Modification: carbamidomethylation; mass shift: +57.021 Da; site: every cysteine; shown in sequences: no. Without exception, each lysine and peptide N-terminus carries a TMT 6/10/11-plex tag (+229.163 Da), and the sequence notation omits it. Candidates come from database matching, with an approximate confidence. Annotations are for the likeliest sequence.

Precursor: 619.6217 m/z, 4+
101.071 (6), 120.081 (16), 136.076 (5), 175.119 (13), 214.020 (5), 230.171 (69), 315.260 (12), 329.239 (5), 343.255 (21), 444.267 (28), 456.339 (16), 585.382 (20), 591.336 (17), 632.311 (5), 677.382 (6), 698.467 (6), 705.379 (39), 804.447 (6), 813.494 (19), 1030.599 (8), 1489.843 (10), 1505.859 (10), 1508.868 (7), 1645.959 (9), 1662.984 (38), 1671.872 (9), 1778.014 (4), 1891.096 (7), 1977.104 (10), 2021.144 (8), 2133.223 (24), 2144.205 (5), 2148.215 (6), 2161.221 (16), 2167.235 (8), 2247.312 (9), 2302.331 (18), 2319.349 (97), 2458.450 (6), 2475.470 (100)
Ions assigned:
y1 +R	175.12
y7	1030.60
y10 +QFK	1662.98
y11 +D	1778.01
y12 +L	1891.10
y14 +LE	2133.22
b1 +I	343.26
b2 +L	456.34
b3 +E	585.38
b4 +L	698.47
b5 +D	813.49
y10-NH3	1645.96
a1	315.26
prec	2475.47
Q immonium	101.07
F immonium	120.08
whole tag	230.17
ID: ILELDQFKGQQGQKR
Confidence: firm, 99%
Other possibilities: -
PTMs: only the fixed ones
Chemical formula: C102[13C]12H190N27[15N]3O30
Monoisotopic mass: 2474.4578 Da
Precursor error: -0.0 ppm
Bond coverage: 7 of 14
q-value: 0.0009
Taxon: Homo sapiens
Measured neutral mass: 2474.458 Da

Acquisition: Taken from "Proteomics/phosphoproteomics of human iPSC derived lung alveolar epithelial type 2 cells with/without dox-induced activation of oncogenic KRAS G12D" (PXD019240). This one is from Homo sapiens. The protein sample was treated with trypsin for digestion. Mass spectrometer used: Q Exactive HF-X. The software merged each recognised isotope cluster into one peak at charge 1.